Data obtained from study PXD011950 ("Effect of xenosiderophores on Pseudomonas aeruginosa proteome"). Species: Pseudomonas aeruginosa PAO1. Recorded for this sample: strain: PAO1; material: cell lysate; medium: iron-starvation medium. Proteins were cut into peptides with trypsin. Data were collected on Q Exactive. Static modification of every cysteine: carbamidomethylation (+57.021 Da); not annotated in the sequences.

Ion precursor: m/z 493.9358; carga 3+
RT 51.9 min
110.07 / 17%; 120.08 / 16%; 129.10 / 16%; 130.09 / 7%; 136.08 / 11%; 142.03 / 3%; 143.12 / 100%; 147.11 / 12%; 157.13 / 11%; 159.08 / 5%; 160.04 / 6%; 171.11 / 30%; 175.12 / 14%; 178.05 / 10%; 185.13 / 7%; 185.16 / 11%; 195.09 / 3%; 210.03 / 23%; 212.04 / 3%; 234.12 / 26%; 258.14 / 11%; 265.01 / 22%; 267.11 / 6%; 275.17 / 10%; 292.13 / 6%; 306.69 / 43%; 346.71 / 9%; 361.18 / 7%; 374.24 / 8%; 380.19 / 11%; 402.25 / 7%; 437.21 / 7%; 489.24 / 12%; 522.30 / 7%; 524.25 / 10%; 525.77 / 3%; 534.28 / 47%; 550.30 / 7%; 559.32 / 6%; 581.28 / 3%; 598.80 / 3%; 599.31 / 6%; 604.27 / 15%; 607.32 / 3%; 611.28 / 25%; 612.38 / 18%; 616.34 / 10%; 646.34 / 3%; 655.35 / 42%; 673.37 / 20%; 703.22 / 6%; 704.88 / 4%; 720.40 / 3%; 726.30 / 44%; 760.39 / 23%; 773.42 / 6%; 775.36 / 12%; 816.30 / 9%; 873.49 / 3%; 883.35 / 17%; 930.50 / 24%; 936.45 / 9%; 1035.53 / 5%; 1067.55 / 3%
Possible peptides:
* AVLEHGLSGGGQVQK: confident, 99%
Formula: C63H106N20O21
Theoretical neutral mass: 1478.7841 Da
Error: +1.0 ppm
Bonds covered: 13 of 14
Organism: Pseudomonas aeruginosa
Measured neutral mass: 1478.786 Da
Residues whose order the peaks leave open: G11-Q12
Peak annotations:
- H immonium, 110.07
- y1-H2O, 129.10
- y1-NH3, 130.09
- a2, 143.12
- y1, 147.11
- b2, 171.11
- internal HG, 195.09
- y2-NH3, 258.14
- internal EH, 267.11
- y2, 275.17
- y3, 374.24
- internal LEH, 380.19
- internal LEHG, 437.21
- a5, 522.30
- y11-NH3²⁺, 525.77
- y11²⁺, 534.28
- b5, 550.30
- y5, 559.32
- y12²⁺, 598.80
- b6, 607.32
- y6, 616.34
- y13-H2O²⁺, 646.34
- y13²⁺, 655.35
- y7, 673.37
- y14²⁺, 704.88
- b7, 720.40
- y8, 760.39
- y10, 930.50
Likely also present: NFDSYGER [z=2] - y1 175.12, y3 361.18, y4 524.25, y5 611.28, y6 726.30